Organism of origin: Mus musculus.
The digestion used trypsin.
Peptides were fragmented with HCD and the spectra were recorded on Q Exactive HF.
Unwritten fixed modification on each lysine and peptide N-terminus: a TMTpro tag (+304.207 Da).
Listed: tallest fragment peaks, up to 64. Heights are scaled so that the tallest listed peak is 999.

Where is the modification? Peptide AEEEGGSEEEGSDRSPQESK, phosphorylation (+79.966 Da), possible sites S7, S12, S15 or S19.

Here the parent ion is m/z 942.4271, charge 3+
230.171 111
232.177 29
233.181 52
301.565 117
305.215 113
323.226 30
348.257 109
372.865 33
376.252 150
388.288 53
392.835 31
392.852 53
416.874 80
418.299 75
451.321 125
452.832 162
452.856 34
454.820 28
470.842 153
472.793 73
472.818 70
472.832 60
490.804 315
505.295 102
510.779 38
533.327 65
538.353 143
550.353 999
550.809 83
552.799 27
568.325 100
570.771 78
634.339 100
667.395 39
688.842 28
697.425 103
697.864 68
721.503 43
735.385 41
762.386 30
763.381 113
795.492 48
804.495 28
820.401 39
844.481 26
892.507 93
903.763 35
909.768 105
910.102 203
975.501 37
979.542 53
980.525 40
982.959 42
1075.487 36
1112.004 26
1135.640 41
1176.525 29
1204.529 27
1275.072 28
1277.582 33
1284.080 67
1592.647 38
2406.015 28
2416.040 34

The observation of y10 2+ at 697.864 and y11 2+ at 762.386 is consistent with S7 and inconsistent with S12. The assignment to S7 agrees with y7 2+ at 568.325, y10 2+ at 697.864 and y6 at 979.542, while the assignment to S15 does not. The modification must be on S7, not on S19, to fit y2 at 538.353, y7 2+ at 568.325 and y5 at 892.507. With the modification at S7, the peptide reads AEEEGGS[Phospho]EEEGSDRSPQESK.

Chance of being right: 0.99
Fragment assignments: 305.215 (cleaved tag) | 348.257 (a1) | 376.252 (b1) | 451.321 (y1) | 505.295 (b2) | 538.353 (y2) | 568.325 (y7 2+) | 634.339 (b3) | 667.395 (y3) | 697.864 (y10 2+) | 735.385 (a4) | 762.386 (y11 2+) | 763.381 (b4) | 820.401 (b5) | 892.507 (y5) | 909.768 (prec-H3PO4 3+) | 910.102 (prec-H3PO4 3+ isotope) | 979.542 (y6) | 982.959 (y16-H3PO4 2+) | 1075.487 (b8-H3PO4) | 1112.004 (y18-H3PO4 2+) | 1135.640 (y7) | 1176.525 (y19-H3PO4 2+) | 1204.529 (b9-H3PO4) | 1592.647 (b13-H3PO4)